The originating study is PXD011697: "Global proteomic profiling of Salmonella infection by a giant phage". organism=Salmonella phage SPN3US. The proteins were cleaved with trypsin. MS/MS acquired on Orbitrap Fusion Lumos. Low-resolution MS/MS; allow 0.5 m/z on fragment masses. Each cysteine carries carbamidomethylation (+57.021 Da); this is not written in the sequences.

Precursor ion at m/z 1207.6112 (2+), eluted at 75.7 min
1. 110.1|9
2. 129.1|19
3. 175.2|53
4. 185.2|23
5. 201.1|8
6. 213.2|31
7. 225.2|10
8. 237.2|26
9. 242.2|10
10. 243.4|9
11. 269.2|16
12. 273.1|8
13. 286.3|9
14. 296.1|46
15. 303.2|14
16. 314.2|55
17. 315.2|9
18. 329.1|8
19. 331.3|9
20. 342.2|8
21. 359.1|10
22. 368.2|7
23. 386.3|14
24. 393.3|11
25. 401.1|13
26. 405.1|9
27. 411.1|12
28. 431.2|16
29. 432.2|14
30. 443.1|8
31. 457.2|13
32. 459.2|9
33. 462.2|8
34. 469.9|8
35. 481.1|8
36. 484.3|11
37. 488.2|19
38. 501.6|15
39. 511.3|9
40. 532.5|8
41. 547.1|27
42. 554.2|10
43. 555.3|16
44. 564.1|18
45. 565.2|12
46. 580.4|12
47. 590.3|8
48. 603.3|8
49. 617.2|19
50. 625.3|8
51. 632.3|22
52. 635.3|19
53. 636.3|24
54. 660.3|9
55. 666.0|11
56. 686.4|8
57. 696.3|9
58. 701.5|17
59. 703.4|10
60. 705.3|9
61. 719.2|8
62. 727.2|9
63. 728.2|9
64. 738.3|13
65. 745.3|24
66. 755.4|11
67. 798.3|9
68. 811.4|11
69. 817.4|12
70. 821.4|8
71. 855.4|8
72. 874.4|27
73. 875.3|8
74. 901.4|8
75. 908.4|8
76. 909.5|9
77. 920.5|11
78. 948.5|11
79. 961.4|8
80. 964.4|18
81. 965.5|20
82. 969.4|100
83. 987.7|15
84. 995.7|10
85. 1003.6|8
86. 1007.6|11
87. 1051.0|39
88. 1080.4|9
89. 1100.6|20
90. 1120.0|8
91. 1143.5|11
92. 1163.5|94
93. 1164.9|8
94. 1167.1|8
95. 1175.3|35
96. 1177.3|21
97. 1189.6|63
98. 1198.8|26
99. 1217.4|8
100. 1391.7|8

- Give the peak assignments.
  [(175.2, "y1 +R"), (359.1, "y3 +AL"), (488.2, "y4 +E"), (617.2, "y5 +E"), (874.4, "y7 +EK"), (987.7, "y8 +L"), (1100.6, "y9 +L"), (632.3, "y10++ +Y"), (1391.7, "y11 +Q"), (696.3, "y11++"), (969.4, "y16++"), (1051.0, "y17++ +Y"), (213.2, "b2 +LV"), (314.2, "b3 +T"), (908.4, "b8"), (342.2, "y3-NH3"), (296.1, "b3-H2O"), (459.2, "b4-H2O"), (185.2, "a2"), (286.3, "a3"), (603.3, "a6"), (745.3, "b7 or y6"), (1198.8, "precursor-H2O++"), (875.3, "y7 M+1")]

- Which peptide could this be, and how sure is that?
  1) LVTYPGNYDQYLLEKEEALR	confident